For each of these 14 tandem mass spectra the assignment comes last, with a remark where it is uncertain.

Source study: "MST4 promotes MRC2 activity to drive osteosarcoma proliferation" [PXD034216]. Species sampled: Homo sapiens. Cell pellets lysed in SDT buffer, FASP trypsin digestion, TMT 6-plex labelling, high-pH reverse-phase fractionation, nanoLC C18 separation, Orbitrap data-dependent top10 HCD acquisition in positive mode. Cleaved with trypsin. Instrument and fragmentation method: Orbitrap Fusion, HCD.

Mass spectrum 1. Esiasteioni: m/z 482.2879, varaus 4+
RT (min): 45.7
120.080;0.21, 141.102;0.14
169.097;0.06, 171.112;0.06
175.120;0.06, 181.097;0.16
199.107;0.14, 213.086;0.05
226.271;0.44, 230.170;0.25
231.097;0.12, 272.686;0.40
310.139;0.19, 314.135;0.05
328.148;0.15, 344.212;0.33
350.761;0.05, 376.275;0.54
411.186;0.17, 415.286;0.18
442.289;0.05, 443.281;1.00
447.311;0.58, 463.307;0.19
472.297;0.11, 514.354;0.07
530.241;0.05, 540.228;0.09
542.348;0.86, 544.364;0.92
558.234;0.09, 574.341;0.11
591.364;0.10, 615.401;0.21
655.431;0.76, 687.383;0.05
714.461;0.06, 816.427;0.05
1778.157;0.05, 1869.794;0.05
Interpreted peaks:
| m/z | ion |
|---|---|
| 376.275 | y1+ +K(+229.16) |
| 447.311 | y2+ +A |
| 544.364 | y3+ +P |
| 272.686 | y3++ |
| 615.401 | y4+ +A |
| 344.212 | b1+ +(+229.16)-N |
| 443.281 | b2+ +V |
| 542.348 | b3+ +V |
| 655.431 | b4+ +L |
| 415.286 | a2+ |
| 514.354 | a3+ |
| 141.102 | internal-AP-CO |
| 169.097 | internal-AP |
| 171.112 | internal-VA |
| 181.097 | internal-PT-H2O |
| 199.107 | internal-PT |
| 213.086 | internal-TE-H2O |
| 231.097 | internal-TE |
| 310.139 | internal-PTE-H2O |
| 328.148 | internal-PTE |
| 230.170 | cleaved tag |
Candidates, best first:
#1 (+229.16)-NVVLPTETEVAPAK(+229.16) - 99%
Formula: C81[13C]8H150N18[15N]2O26
Intensity explained: 78%
Backbone bonds with an ion: 8 of 13
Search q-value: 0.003

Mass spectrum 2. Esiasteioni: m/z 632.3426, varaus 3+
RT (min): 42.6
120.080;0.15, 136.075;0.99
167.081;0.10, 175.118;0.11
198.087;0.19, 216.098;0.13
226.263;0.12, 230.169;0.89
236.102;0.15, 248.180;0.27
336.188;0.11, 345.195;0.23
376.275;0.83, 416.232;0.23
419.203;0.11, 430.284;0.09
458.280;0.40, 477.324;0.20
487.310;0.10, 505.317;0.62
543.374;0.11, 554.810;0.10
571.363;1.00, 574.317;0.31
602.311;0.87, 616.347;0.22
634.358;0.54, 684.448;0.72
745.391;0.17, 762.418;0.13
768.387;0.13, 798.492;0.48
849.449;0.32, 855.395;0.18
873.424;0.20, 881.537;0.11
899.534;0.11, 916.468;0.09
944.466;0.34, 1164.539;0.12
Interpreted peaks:
| m/z | ion |
|---|---|
| 376.275 | y1+ +K(+229.16) |
| 505.317 | y2+ +E |
| 634.358 | y3+ +E |
| 762.418 | y4+ +Q |
| 849.449 | y5+ +S |
| 345.195 | b1+ +(+229.16)-D |
| 458.280 | b2+ +L |
| 571.363 | b3+ +L |
| 684.448 | b4+ +L |
| 798.492 | b5+ +N |
| 899.534 | b6+ +T |
| 487.310 | y2-H2O+ |
| 616.347 | y3-H2O+ |
| 745.391 | y4-NH3+ |
| 430.284 | a2+ |
| 543.374 | a3+ |
| 198.087 | internal-NT-H2O |
| 216.098 | internal-NT |
| 230.169 | cleaved tag |
Candidates, best first:
#1 (+229.16)-DLLLNTM(+15.99)SQEEK(+229.16) - 99%
Formula: C75[13C]8H141N17[15N]2O28S
Intensity explained: 59%
Backbone bonds with an ion: 11 of 11
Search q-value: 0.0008

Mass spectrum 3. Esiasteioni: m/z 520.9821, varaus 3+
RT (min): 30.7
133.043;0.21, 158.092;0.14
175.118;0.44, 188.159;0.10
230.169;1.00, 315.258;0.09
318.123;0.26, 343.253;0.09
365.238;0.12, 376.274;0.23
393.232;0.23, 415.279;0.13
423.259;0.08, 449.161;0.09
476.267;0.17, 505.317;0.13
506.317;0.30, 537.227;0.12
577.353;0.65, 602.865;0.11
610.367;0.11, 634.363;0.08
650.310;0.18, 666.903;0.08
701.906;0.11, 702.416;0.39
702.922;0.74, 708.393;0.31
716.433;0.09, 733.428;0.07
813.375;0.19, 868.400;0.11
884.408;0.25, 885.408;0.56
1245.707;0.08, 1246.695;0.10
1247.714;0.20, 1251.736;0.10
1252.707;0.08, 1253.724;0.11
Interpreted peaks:
| m/z | ion |
|---|---|
| 376.274 | y1+ +K(+229.16) |
| 716.433 | y4+ +GPW |
| 423.259 | b3++ +(+229.16)-K(+229.16)EE |
| 230.169 | cleaved tag |
Candidates, best first:
#1 (+229.16)-K(+229.16)EEGPWK(+229.16) - 55%
#2 other - 45%

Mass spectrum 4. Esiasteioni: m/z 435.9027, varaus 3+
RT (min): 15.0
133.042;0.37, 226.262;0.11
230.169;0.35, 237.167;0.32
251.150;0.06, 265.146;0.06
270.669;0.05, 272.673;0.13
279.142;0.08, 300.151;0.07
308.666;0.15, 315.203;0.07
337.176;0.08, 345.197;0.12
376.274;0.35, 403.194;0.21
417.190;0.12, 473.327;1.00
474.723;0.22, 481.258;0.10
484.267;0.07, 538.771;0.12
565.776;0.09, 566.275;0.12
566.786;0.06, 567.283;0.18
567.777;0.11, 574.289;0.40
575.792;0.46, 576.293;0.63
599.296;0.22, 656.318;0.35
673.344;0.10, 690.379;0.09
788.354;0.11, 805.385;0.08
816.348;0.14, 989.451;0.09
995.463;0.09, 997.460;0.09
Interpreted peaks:
| m/z | ion |
|---|---|
| 376.274 | y1+ +K(+229.16) |
| 473.327 | y2+ +P |
| 237.167 | y2++ |
| 690.379 | y4+ +GC(+57.02) |
| 481.258 | y6++ +RD |
| 345.197 | b1+ +(+229.16)-D |
| 251.150 | b2++ +R |
| 308.666 | b3++ +D |
| 673.344 | b4+ +G |
| 337.176 | b4++ |
| 417.190 | b5++ +C(+57.02) |
| 484.267 | b2-NH3+ |
| 599.296 | b3-NH3+ |
| 300.151 | b3-NH3++ |
| 656.318 | b4-NH3+ |
| 816.348 | b5-NH3+ |
| 133.042 | imm. C(cam) |
| 230.169 | cleaved tag |
Candidates, best first:
#1 (+229.16)-DRDGC(+57.02)PK(+229.16) - 99%
Formula: C48[13C]8H94N14[15N]2O17S
Intensity explained: 53%
Backbone bonds with an ion: 6 of 6
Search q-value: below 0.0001

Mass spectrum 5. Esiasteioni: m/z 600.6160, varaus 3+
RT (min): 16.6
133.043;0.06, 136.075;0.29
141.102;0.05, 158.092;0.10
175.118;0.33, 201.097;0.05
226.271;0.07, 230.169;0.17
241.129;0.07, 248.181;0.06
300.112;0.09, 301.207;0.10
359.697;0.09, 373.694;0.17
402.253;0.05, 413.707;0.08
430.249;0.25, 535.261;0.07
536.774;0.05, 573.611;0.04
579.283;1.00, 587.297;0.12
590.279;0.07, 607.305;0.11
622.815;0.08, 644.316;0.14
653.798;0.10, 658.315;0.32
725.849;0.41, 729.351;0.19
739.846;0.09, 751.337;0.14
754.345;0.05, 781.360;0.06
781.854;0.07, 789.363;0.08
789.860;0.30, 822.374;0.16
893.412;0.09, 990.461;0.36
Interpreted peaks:
| m/z | ion |
|---|---|
| 175.118 | y1+ +R |
| 301.207 | b1+ +(+229.16)-A |
| 430.249 | b2+ +E |
| 590.279 | b3+ +C(+57.02) |
| 373.694 | b4++ +R |
| 536.774 | b8++ |
| 658.315 | b10++ +EN |
| 739.846 | b11++ +Y |
| 158.092 | y1-NH3+ |
| 535.261 | y4-CH4SO+ |
| 751.337 | y6-CH4SO+ |
| 822.374 | y7-CH4SO+ |
| 893.412 | y8-CH4SO+ |
| 990.461 | y9-CH4SO+ |
| 729.351 | b4-NH3+ |
| 413.707 | b5-NH3++ |
| 402.253 | a2+ |
| 579.283 | precursor-CH4SO+++ |
| 133.043 | imm. C(cam) |
| 136.075 | imm. Y |
| 230.169 | cleaved tag |
Candidates, best first:
#1 (+229.16)-AEC(+57.02)RPAASENYM(+15.99)R - 99%
Formula: C70[13C]4H119N22[15N]O25S2
Intensity explained: 67%
Backbone bonds with an ion: 8 of 12
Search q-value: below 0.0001

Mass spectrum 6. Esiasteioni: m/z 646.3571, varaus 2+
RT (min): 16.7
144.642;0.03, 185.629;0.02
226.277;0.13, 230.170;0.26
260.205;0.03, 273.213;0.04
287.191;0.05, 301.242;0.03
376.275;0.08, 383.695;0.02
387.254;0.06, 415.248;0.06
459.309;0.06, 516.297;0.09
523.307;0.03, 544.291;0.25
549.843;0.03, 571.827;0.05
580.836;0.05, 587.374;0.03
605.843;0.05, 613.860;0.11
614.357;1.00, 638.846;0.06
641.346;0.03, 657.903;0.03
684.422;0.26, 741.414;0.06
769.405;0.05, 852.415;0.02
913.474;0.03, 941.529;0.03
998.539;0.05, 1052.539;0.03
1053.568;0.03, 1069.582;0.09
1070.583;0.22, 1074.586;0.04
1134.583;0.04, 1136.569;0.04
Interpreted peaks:
| m/z | ion |
|---|---|
| 376.275 | y1+ +K(+229.16) |
| 523.307 | y2+ +M(+15.99) |
| 287.191 | b1+ +(+229.16)-G |
| 415.248 | b2+ +Q |
| 544.291 | b3+ +E |
| 641.346 | b4+ +P |
| 769.405 | b5+ +Q |
| 459.309 | y2-CH4SO+ |
| 587.374 | y3-CH4SO+ |
| 684.422 | y4-CH4SO+ |
| 941.529 | y6-CH4SO+ |
| 387.254 | a2+ |
| 516.297 | a3+ |
| 614.357 | precursor-CH4SO++ |
| 230.170 | cleaved tag |
Candidates, best first:
#1 (+229.16)-GQEPQM(+15.99)K(+229.16) - 99%
Formula: C49[13C]8H96N12[15N]2O17S
Intensity explained: 64%
Backbone bonds with an ion: 6 of 6
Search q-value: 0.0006

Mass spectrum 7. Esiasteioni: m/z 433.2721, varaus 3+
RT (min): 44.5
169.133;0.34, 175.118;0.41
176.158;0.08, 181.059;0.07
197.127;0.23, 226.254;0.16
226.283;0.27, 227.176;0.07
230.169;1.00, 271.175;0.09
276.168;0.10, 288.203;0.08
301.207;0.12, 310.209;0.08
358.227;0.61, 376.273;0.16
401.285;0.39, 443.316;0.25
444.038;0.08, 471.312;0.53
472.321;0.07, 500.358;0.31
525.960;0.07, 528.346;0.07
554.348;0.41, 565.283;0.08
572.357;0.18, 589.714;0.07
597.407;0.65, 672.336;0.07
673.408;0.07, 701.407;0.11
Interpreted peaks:
| m/z | ion |
|---|---|
| 175.118 | y1+ +R |
| 288.203 | y2+ +I |
| 401.285 | y3+ +L |
| 500.358 | y4+ +V |
| 597.407 | y5+ +P |
| 301.207 | b1+ +(+229.16)-A |
| 358.227 | b2+ +G |
| 471.312 | b3+ +L |
| 572.357 | b4+ +T |
| 701.407 | b5+ +E |
| 271.175 | y2-NH3+ |
| 554.348 | b4-H2O+ |
| 443.316 | a3+ |
| 673.408 | a5+ |
| 169.133 | internal-PV-CO |
| 197.127 | internal-PV |
| 227.176 | internal-LI |
| 310.209 | internal-PVL |
| 230.169 | cleaved tag |
Candidates, best first:
#1 (+229.16)-AGLTEPVLIR - 99%
Formula: C56[13C]4H105N14[15N]O16
Intensity explained: 81%
Backbone bonds with an ion: 9 of 9
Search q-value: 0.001

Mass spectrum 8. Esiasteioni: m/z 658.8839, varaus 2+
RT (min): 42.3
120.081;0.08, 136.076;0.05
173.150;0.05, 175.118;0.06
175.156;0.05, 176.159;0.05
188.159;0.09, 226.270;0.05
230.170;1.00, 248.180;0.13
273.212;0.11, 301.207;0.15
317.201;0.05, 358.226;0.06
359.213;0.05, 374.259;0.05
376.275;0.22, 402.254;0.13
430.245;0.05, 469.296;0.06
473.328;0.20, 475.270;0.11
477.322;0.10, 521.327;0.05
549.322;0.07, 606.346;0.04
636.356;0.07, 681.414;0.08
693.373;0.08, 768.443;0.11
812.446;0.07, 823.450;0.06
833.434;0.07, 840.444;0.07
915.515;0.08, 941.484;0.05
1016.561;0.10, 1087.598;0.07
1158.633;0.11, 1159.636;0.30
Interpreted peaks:
| m/z | ion |
|---|---|
| 376.275 | y1+ +K(+229.16) |
| 477.322 | y2+ +T |
| 681.414 | y4+ +GF |
| 768.443 | y5+ +S |
| 915.515 | y6+ +F |
| 1016.561 | y7+ +T |
| 301.207 | b1+ +(+229.16)-A |
| 402.254 | b2+ +T |
| 549.322 | b3+ +F |
| 636.356 | b4+ +S |
| 693.373 | b5+ +G |
| 840.444 | b6+ +F |
| 941.484 | b7+ +T |
| 273.212 | a1+ |
| 374.259 | a2+ |
| 521.327 | a3+ |
| 812.446 | a6+ |
| 120.081 | imm. F |
| 230.170 | cleaved tag |
Candidates, best first:
#1 (+229.16)-ATFSGFTK(+229.16) - 99%
Formula: C56[13C]8H99N11[15N]2O16
Intensity explained: 60%
Backbone bonds with an ion: 7 of 7
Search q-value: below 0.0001

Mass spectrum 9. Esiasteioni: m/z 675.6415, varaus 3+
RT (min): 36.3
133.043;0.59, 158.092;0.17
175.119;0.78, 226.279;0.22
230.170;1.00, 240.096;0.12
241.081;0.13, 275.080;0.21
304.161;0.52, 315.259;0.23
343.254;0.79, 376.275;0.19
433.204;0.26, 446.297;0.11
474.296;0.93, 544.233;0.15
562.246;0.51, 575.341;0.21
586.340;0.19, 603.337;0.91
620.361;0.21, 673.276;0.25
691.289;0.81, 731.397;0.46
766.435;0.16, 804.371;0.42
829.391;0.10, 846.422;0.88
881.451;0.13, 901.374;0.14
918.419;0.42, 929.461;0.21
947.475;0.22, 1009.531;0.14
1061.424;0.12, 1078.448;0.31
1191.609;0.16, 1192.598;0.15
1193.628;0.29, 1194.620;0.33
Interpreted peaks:
| m/z | ion |
|---|---|
| 175.119 | y1+ +R |
| 304.161 | y2+ +E |
| 433.204 | y3+ +E |
| 562.246 | y4+ +E |
| 691.289 | y5+ +E |
| 804.371 | y6+ +L |
| 918.419 | y7+ +N |
| 1078.448 | y8+ +C(+57.02) |
| 343.254 | b1+ +(+229.16)-L |
| 474.296 | b2+ +M |
| 603.337 | b3+ +E |
| 731.397 | b4+ +Q |
| 846.422 | b5+ +D |
| 947.475 | b6+ +T |
| 158.092 | y1-NH3+ |
| 544.233 | y4-H2O+ |
| 673.276 | y5-H2O+ |
| 1061.424 | y8-NH3+ |
| 829.391 | b5-NH3+ |
| 929.461 | b6-H2O+ |
| 315.259 | a1+ |
| 446.297 | a2+ |
| 575.341 | a3+ |
| 275.080 | internal-C(+57.02)N |
| 133.043 | imm. C(cam) |
| 230.170 | cleaved tag |
Candidates, best first:
#1 (+229.16)-LMEQDTC(+57.02)NLEEEER - 99%
Formula: C78[13C]4H134N21[15N]O33S2
Intensity explained: 82%
Backbone bonds with an ion: 13 of 13
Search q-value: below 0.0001

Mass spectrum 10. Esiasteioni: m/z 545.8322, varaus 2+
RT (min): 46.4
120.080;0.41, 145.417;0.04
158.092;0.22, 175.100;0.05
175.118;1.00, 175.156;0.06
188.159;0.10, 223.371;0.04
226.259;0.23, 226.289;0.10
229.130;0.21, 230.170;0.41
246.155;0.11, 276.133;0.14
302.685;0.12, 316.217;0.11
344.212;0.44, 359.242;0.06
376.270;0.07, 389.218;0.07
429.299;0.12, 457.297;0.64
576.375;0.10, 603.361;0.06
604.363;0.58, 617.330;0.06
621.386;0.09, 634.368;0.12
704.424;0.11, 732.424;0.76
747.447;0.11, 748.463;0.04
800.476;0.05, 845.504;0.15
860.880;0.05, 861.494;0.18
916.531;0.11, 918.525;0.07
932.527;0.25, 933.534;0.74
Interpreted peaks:
| m/z | ion |
|---|---|
| 175.118 | y1+ +R |
| 246.155 | y2+ +A |
| 359.242 | y3+ +L |
| 634.368 | y5+ +FQ |
| 747.447 | y6+ +L |
| 344.212 | b1+ +(+229.16)-N |
| 457.297 | b2+ +L |
| 604.363 | b3+ +F |
| 732.424 | b4+ +Q |
| 845.504 | b5+ +L |
| 916.531 | b6+ +A |
| 158.092 | y1-NH3+ |
| 229.130 | y2-NH3+ |
| 617.330 | y5-NH3+ |
| 316.217 | a1+ |
| 429.299 | a2+ |
| 576.375 | a3+ |
| 704.424 | a4+ |
| 276.133 | internal-FQ |
| 389.218 | internal-LFQ |
| 120.080 | imm. F |
| 230.170 | cleaved tag |
Candidates, best first:
#1 (+229.16)-NLFQLAR - 99%
Formula: C47[13C]4H84N13[15N]O12
Intensity explained: 72%
Backbone bonds with an ion: 6 of 6
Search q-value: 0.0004

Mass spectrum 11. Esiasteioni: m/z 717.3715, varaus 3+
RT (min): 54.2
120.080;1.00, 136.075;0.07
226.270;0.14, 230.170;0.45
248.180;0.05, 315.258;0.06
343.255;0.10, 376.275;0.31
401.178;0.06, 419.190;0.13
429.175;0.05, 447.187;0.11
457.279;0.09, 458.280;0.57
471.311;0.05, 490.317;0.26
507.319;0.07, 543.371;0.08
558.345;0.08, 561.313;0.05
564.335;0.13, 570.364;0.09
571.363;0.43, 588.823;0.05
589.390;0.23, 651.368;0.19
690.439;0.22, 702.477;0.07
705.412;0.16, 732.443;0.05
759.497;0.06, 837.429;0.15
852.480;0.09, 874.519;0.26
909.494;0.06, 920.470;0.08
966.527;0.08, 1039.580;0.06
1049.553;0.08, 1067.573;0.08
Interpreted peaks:
| m/z | ion |
|---|---|
| 376.275 | y1+ +K(+229.16) |
| 507.319 | y2+ +M |
| 564.335 | y3+ +G |
| 651.368 | y4+ +S |
| 837.429 | y6+ +GE |
| 343.255 | b1+ +(+229.16)-L |
| 471.311 | b2+ +Q |
| 558.345 | b3+ +S |
| 705.412 | b4+ +F |
| 852.480 | b5+ +F |
| 909.494 | b6+ +G |
| 966.527 | b7+ +G |
| 1067.573 | b8+ +T |
| 920.470 | y7-CH4SO+ |
| 1049.553 | b8-H2O+ |
| 315.258 | a1+ |
| 1039.580 | a8+ |
| 120.080 | imm. F |
| 230.170 | cleaved tag |
Candidates, best first:
#1 (+229.16)-LQSFFGGTVM(+15.99)GESGMK(+229.16) - 99%
Formula: C89[13C]8H154N20[15N]2O28S2
Intensity explained: 51%
Backbone bonds with an ion: 13 of 15
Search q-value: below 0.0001

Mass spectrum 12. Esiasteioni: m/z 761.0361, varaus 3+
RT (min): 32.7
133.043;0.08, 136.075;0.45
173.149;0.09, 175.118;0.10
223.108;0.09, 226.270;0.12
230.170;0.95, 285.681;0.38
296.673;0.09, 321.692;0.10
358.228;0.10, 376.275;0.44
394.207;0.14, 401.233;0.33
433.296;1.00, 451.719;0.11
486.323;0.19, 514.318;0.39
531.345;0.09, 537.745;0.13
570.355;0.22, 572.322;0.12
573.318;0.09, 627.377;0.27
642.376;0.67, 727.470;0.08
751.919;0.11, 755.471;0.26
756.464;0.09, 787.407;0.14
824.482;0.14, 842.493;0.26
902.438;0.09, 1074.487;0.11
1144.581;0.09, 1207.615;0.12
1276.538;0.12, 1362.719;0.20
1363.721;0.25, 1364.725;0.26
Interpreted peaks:
| m/z | ion |
|---|---|
| 376.275 | y1+ +K(+229.16) |
| 433.296 | y2+ +G |
| 570.355 | y3+ +H |
| 285.681 | y3++ |
| 627.377 | y4+ +G |
| 787.407 | y5+ +C(+57.02) |
| 394.207 | y5++ |
| 902.438 | y6+ +D |
| 451.719 | y6++ |
| 1074.487 | y8+ +GD |
| 537.745 | y8++ |
| 1276.538 | y10+ +SD |
| 401.233 | b2+ +(+229.16)-GN |
| 514.318 | b3+ +I |
| 642.376 | b4+ +Q |
| 842.493 | b6+ +LS |
| 1207.615 | b9+ +YSD |
| 824.482 | b6-H2O+ |
| 486.323 | a3+ |
| 133.043 | imm. C(cam) |
| 136.075 | imm. Y |
| 230.170 | cleaved tag |
Candidates, best first:
#1 (+229.16)-GNIQLSYSDGDDC(+57.02)GHGK(+229.16) - 99%
Formula: C89[13C]8H151N25[15N]2O34S
Intensity explained: 74%
Backbone bonds with an ion: 12 of 16
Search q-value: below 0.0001

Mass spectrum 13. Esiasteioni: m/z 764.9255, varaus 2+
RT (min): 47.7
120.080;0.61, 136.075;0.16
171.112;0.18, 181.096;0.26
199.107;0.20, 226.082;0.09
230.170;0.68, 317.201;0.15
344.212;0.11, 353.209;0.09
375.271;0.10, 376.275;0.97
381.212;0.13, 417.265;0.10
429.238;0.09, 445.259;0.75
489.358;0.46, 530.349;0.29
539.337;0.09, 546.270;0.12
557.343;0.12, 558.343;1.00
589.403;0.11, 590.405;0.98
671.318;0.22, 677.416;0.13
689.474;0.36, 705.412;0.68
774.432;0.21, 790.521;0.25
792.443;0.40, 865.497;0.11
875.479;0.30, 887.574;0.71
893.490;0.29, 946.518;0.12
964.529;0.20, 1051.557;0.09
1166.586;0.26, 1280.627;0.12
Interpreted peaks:
| m/z | ion |
|---|---|
| 376.275 | y1+ +K(+229.16) |
| 344.212 | b1+ +(+229.16)-N |
| 546.270 | b3+ +SD |
| 136.075 | imm. Y |
| 230.170 | cleaved tag |
Candidates, best first:
#1 (+229.16)-NSDLYSIMK(+229.16) - 55%
#2 (+229.16)-NTSDMVYLK(+229.16) - 5%
#3 other - 40%

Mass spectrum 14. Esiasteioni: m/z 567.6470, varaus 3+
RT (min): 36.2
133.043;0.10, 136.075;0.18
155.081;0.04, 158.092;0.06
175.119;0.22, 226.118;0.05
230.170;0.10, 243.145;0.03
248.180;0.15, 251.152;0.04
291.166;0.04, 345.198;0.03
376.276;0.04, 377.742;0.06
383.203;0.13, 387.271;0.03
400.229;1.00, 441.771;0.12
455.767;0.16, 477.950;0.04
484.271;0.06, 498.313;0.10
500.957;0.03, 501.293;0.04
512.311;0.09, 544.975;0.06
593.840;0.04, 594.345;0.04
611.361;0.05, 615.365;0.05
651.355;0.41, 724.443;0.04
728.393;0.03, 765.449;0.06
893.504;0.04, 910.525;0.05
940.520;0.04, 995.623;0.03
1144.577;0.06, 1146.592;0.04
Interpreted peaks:
| m/z | ion |
|---|---|
| 175.119 | y1+ +R |
| 400.229 | y4+ +PGA |
| 345.198 | b1+ +(+229.16)-D |
| 501.293 | b2+ +R |
| 251.152 | b2++ |
| 910.525 | b6+ |
| 455.767 | b6++ |
| 512.311 | b7++ +L |
| 593.840 | b8++ +Y |
| 651.355 | b9++ +D |
| 728.393 | b11++ +PG |
| 158.092 | y1-NH3+ |
| 383.203 | y4-NH3+ |
| 484.271 | b2-NH3+ |
| 291.166 | b3-NH3++ |
| 765.449 | b5-NH3+ |
| 893.504 | b6-NH3+ |
| 155.081 | internal-PG |
| 226.118 | internal-PGA |
| 136.075 | imm. Y |
| 230.170 | cleaved tag |
| 594.345 | b8++ 13C |
Candidates, best first:
#1 (+229.16)-DRPALQLYDPGAR - 99%
Formula: C72[13C]4H122N21[15N]O22
Intensity explained: 73%
Backbone bonds with an ion: 8 of 12
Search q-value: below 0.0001